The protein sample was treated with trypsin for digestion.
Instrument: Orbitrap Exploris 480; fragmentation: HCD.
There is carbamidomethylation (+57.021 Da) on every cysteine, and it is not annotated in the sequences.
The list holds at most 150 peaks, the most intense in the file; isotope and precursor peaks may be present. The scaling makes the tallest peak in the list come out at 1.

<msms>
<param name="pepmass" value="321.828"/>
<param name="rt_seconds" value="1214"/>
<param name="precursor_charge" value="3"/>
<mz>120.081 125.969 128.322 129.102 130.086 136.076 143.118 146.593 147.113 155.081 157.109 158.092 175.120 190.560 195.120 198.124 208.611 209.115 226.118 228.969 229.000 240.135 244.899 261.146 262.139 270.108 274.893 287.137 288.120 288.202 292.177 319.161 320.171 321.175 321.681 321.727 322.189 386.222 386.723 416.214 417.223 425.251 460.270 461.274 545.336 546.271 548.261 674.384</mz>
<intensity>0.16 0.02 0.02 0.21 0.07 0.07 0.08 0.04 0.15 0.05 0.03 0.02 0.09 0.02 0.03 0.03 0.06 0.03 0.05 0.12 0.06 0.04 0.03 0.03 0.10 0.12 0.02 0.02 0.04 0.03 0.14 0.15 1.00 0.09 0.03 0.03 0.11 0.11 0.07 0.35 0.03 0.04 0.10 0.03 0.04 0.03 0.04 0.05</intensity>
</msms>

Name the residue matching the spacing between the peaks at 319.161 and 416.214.
Observed difference: 97.053. Matching residue: proline (P). Residue mass: 97.053.

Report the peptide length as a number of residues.
The peptide is 8 residues long.

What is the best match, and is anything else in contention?
RYPMPGDK
Match confidence: 0.99
Other possibilities: none in contention

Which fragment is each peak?
129.102 y1-H2O, 130.086 y1-NH3, 136.076 imm. Y, 147.113 y1, 155.081 int(PG), 208.611 y4(2+), 209.115 y4(2+) 13C, 262.139 y2, 270.108 int(PGD), 292.177 a2, 319.161 y3, 320.171 b2, 321.175 b2 13C, 416.214 y4, 417.223 b3, 548.261 b4

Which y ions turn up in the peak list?
y1, y2, y3 and y4.

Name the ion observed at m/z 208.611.
m/z 208.611 is labelled y4(2+), which refers to the last 4 residues (PGDK), charge 2+.

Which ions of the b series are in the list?
b2, b3 and b4.